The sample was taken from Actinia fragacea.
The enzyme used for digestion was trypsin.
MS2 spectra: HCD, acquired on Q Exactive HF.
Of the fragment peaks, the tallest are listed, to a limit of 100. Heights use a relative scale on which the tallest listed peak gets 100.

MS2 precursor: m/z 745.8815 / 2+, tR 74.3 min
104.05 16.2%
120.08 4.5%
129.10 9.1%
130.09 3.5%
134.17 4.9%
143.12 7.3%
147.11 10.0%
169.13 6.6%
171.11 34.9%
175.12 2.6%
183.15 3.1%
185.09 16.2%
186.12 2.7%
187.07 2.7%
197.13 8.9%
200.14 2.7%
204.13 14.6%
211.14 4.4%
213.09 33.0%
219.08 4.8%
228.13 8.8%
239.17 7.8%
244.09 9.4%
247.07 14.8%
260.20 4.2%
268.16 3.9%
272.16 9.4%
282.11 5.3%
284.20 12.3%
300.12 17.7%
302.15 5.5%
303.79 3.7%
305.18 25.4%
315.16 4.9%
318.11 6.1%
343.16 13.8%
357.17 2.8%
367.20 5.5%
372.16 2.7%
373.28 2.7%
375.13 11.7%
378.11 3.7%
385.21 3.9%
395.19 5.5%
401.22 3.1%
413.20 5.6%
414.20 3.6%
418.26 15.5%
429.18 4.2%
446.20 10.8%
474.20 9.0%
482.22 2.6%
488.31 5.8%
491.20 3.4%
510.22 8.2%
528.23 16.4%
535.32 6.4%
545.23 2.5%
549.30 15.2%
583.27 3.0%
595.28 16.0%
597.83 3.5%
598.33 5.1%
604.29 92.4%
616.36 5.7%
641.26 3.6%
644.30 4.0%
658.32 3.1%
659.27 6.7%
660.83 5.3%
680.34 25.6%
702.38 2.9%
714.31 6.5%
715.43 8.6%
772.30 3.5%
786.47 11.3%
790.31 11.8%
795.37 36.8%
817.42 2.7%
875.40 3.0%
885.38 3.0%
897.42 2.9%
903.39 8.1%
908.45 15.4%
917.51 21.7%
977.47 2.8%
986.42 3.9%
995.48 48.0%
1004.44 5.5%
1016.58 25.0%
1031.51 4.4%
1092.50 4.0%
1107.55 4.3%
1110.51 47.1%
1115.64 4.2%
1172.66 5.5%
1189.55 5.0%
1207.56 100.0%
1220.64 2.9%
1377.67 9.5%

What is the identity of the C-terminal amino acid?
That is lysine (K).

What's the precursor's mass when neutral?
1489.748 Da [(m/z − 1.00728) × 2].

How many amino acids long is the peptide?
It contains 14 residues.

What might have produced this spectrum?
IGLPDSLDMMLTGK
Reliability: 0.99
Also possible: none

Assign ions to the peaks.
y1 147.11
y2 204.13
y3 305.18
y4 418.26
y5 549.30
y6 680.34
y7 795.37
y8 908.45
y9 995.48
y10 1110.51
y11 1207.56
y11++ 604.29
y12++ 660.83
y13 1377.67
b2 171.11
b3 284.20
y1-H2O 129.10
y1-NH3 130.09
y2-H2O 186.12
y9-H2O 977.47
y10-H2O 1092.50
y11-H2O 1189.55
y11-H2O++ 595.28
a2 143.12
int. LP-CO 183.15
int. PD-CO 185.09
int. LP 211.14
int. PD 213.09
int. DM-CO 219.08
int. DM 247.07
int. GLP 268.16
int. LTG 272.16
int. PDS-H2O 282.11
int. PDS 300.12
int. DMM 378.11
int. LPDS 413.20
int. LDMM 491.20
int. PDSLD 528.23
int. PDSLDM 659.27
Imm-M 104.05